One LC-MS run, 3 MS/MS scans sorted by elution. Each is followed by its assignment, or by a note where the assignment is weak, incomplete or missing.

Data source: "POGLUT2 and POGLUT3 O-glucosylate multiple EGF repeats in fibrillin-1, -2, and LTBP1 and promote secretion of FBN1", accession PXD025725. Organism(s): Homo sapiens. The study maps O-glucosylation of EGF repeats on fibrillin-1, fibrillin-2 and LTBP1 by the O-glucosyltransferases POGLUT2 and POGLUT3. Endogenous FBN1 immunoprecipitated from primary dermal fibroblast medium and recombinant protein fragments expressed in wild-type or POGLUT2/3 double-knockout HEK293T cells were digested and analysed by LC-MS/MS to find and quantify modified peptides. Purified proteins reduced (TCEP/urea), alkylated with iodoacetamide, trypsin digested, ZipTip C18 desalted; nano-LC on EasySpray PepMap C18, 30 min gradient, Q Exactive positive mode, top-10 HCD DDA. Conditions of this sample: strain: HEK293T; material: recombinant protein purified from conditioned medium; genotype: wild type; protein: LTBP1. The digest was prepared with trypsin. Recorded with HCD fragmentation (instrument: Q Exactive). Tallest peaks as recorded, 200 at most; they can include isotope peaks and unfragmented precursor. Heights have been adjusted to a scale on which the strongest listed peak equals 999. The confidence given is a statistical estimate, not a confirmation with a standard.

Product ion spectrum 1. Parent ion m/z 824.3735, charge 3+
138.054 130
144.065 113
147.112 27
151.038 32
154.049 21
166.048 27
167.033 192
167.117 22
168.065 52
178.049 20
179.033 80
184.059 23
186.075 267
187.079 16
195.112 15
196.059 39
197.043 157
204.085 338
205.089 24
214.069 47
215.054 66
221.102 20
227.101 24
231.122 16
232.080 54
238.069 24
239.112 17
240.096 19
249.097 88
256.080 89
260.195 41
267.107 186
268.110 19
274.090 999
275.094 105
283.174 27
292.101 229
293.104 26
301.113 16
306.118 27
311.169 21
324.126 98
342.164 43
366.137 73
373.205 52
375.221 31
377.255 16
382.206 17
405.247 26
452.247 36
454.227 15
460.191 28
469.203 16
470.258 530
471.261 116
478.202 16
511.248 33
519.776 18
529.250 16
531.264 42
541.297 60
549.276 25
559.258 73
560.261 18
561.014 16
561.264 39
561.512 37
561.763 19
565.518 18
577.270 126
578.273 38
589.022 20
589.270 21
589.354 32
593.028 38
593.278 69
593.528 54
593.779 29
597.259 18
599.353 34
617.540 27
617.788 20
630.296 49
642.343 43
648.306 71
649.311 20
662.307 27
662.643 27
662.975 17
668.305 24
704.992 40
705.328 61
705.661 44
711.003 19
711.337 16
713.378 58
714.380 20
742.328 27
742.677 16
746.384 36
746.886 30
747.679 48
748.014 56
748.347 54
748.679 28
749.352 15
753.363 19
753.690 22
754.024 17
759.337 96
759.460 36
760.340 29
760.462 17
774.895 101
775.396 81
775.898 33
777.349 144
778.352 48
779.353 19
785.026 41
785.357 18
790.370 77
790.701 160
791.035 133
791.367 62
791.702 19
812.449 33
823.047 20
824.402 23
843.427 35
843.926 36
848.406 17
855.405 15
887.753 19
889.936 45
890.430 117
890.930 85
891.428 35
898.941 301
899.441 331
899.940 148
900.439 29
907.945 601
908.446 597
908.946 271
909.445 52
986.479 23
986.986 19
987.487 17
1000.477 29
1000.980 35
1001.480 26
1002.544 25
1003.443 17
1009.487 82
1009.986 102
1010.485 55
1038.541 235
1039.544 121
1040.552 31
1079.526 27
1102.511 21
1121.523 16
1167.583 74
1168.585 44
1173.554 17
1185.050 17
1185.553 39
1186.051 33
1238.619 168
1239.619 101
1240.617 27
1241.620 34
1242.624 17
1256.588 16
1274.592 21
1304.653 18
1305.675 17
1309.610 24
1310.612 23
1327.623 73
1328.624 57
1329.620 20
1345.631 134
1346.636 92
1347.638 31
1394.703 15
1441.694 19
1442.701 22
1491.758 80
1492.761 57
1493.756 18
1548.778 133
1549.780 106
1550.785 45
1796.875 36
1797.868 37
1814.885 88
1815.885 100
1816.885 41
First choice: EHGPGVAEPEVAT(+656.23)APPEK 90%
Theoretical neutral mass: 2470.1123 Da
Backbone bonds with an ion: 13 of 17
Order not fixed by the main ion series: P4-V6, P9-E10, P16-E17
Peak labels: 138.054 = HexNAc fragment oxonium, 144.065 = HexNAc fragment oxonium, 147.112 = y1, 167.117 = internal PP-CO, 168.065 = HexNAc-2H2O oxonium, 186.075 = HexNAc-H2O oxonium, 187.079 = HexNAc-H2O oxonium iso1, 195.112 = internal PP, 204.085 = HexNAc oxonium, 205.089 = HexNAc oxonium iso1, 227.101 = internal EP, 249.097 = b2-H2O, 267.107 = b2, 268.110 = b2 iso1, 274.090 = NeuAc-H2O oxonium, 275.094 = NeuAc-H2O oxonium iso1, 292.101 = NeuAc oxonium, 293.104 = NeuAc oxonium iso1, 306.118 = b3-H2O, 311.169 = internal GPGV, 324.126 = b3, 366.137 = HexHexNAc oxonium, 373.205 = y3, 452.247 = y4-H2O, 454.227 = internal PGVAE, 460.191 = b5-H2O, 470.258 = y4, 471.261 = y4 iso1, 541.297 = y5, 549.276 = a6, 559.258 = b6-H2O, 560.261 = b6-H2O iso1, 577.270 = b6, 578.273 = b6 iso1, 630.296 = b7-H2O, 642.343 = y6, 648.306 = b7, 649.311 = b7 iso1, 713.378 = y7, 714.380 = y7 iso1, 746.384 = y15(2+), 746.886 = y15(2+) iso1, 749.352 = a8, 759.337 = b8-H2O, 760.340 = b8-H2O iso1, 774.895 = y16(2+), 775.396 = y16(2+) iso1, 775.898 = y16(2+) iso2, 777.349 = b8, 778.352 = b8 iso1, 779.353 = b8 iso2, 812.449 = y8, 843.427 = y17(2+), 843.926 = y17(2+) iso1, 907.945 = Y0(2+), 908.446 = Y0(2+) iso1, 908.946 = Y0(2+) iso2, 909.445 = Y0(2+) iso3, 1009.487 = Y1(2+), 1009.986 = Y1(2+) iso1, 1010.485 = Y1(2+) iso2, 1038.541 = y10, 1039.544 = y10 iso1, 1040.552 = y10 iso2, 1102.511 = b11, 1167.583 = y11, 1168.585 = y11 iso1, 1238.619 = y12, 1239.619 = y12 iso1, 1240.617 = y12 iso2, 1241.620 = y12 iso3, 1274.592 = b13, 1327.623 = b14-H2O, 1328.624 = b14-H2O iso1, 1329.620 = b14-H2O iso2, 1345.631 = b14, 1346.636 = b14 iso1, 1347.638 = b14 iso2, 1491.758 = y15, 1492.761 = y15 iso1, 1493.756 = y15 iso2, 1548.778 = y16, 1549.780 = y16 iso1, 1550.785 = y16 iso2, 1814.885 = Y0, 1815.885 = Y0 iso1, 1816.885 = Y0 iso2

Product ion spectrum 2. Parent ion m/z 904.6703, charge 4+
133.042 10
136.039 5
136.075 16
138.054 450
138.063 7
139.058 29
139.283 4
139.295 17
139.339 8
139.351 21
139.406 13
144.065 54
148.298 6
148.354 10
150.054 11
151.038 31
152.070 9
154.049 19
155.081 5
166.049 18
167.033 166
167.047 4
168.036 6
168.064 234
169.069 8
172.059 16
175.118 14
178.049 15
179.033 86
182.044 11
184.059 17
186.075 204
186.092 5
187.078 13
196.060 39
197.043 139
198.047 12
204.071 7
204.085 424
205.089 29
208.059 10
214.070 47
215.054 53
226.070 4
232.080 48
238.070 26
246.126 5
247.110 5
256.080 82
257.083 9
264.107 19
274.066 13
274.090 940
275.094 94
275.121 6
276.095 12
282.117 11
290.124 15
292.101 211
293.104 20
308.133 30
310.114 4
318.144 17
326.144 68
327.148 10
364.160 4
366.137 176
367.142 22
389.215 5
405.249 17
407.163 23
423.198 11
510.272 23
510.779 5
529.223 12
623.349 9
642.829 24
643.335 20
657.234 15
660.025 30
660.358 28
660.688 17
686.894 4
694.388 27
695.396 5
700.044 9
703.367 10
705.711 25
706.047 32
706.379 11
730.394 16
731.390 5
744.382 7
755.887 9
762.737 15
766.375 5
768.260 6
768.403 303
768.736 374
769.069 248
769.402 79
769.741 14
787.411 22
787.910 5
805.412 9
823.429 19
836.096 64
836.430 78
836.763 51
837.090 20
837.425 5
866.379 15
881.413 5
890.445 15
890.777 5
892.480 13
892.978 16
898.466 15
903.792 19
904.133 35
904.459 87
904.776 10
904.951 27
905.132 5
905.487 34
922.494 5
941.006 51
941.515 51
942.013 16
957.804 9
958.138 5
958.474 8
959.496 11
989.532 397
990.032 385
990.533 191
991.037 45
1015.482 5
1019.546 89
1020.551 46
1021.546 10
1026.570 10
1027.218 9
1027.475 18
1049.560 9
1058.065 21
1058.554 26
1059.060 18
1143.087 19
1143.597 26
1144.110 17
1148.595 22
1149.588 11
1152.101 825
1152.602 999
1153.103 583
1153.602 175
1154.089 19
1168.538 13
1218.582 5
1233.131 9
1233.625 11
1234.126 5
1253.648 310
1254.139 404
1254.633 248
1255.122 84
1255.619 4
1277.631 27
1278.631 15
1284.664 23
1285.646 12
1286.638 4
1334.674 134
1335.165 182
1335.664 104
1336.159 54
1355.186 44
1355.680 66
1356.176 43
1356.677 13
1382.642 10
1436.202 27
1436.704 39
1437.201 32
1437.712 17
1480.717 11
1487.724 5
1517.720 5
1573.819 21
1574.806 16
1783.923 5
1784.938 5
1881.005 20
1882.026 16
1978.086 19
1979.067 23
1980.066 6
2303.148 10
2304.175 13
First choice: STHPPPLPAKEEPVEALTFSR with O-linked sugar of composition HexNAc2Hex2NeuAc2 (+1312.455 Da) (unlocalised) 90%
Peak labels: 138.054 = HexNAc fragment oxonium, 139.058 = HexNAc fragment oxonium iso1, 144.065 = HexNAc fragment oxonium, 168.064 = HexNAc-2H2O oxonium, 169.069 = HexNAc-2H2O oxonium iso1, 175.118 = y1, 186.075 = HexNAc-H2O oxonium, 187.078 = HexNAc-H2O oxonium iso1, 204.085 = HexNAc oxonium, 205.089 = HexNAc oxonium iso1, 274.090 = NeuAc-H2O oxonium, 275.094 = NeuAc-H2O oxonium iso1, 276.095 = NeuAc-H2O oxonium iso2, 292.101 = NeuAc oxonium, 293.104 = NeuAc oxonium iso1, 308.133 = b3-H2O, 326.144 = b3, 327.148 = b3 iso1, 366.137 = HexHexNAc oxonium, 367.142 = HexHexNAc oxonium iso1, 405.249 = internal PPPL, 423.198 = b4, 642.829 = b12(2+), 643.335 = b12(2+) iso1, 657.234 = HexHexNAcNeuAc oxonium, 660.025 = y18(3+), 660.358 = y18(3+) iso1, 660.688 = y18(3+) iso2, 694.388 = y6, 695.396 = y6 iso1, 703.367 = y12(2+), 705.711 = y19(3+), 706.047 = y19(3+) iso1, 706.379 = y19(3+) iso2, 730.394 = b7, 768.403 = Y0(3+), 768.736 = Y0(3+) iso1, 769.069 = Y0(3+) iso2, 769.402 = Y0(3+) iso3, 787.411 = y14(2+), 787.910 = y14(2+) iso1, 823.429 = y7, 836.096 = Y1(3+), 836.430 = Y1(3+) iso1, 836.763 = Y1(3+) iso2, 837.090 = Y1(3+) iso3, 892.480 = y16(2+), 892.978 = y16(2+) iso1, 898.466 = b9, 941.006 = y17(2+), 941.515 = y17(2+) iso1, 942.013 = y17(2+) iso2, 989.532 = y18(2+), 990.032 = y18(2+) iso1, 990.533 = y18(2+) iso2, 991.037 = y18(2+) iso3, 1019.546 = y9, 1020.551 = y9 iso1, 1021.546 = y9 iso2, 1026.570 = b10, 1058.065 = y19(2+), 1148.595 = y10, 1149.588 = y10 iso1, 1152.101 = Y0(2+), 1152.602 = Y0(2+) iso1, 1153.103 = Y0(2+) iso2, 1153.602 = Y0(2+) iso3, 1253.648 = Y1(2+), 1254.139 = Y1(2+) iso1, 1254.633 = Y1(2+) iso2, 1277.631 = y11, 1278.631 = y11 iso1, 1284.664 = b12, 1573.819 = y14, 1881.005 = y17

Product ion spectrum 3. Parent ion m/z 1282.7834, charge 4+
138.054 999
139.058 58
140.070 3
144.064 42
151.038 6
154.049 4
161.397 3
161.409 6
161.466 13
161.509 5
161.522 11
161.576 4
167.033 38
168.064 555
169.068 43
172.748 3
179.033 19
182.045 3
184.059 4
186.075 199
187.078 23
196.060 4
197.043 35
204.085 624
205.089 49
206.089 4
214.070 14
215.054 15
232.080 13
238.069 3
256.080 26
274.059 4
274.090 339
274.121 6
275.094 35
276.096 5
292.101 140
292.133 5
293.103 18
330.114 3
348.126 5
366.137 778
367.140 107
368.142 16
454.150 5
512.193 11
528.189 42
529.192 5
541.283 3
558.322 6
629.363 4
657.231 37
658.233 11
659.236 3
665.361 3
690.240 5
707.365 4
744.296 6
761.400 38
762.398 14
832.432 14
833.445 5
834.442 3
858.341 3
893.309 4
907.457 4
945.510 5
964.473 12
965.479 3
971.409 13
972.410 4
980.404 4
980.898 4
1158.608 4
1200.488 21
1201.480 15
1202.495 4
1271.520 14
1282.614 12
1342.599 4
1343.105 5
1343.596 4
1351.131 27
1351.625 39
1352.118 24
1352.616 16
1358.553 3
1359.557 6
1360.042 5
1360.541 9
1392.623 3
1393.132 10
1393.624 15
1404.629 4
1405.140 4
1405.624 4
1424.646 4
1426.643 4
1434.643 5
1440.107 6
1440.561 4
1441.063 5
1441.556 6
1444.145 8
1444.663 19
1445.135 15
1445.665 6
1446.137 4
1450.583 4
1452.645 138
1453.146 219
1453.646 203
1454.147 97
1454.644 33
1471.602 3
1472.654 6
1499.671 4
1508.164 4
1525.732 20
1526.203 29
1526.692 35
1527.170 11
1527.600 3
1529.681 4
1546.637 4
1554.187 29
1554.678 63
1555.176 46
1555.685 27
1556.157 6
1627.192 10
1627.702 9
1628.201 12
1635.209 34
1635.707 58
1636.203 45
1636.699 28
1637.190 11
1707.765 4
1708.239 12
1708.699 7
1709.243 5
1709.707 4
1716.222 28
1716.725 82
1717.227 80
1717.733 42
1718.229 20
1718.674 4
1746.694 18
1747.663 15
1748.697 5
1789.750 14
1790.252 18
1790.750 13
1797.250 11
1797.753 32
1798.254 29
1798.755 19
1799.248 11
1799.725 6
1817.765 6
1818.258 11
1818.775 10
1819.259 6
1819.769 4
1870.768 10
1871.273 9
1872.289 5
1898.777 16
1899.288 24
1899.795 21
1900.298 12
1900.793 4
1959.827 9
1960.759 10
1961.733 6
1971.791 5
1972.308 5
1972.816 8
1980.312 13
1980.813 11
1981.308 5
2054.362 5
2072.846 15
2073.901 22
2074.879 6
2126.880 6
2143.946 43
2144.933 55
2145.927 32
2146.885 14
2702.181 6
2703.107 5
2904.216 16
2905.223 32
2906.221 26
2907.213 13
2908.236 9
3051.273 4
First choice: none found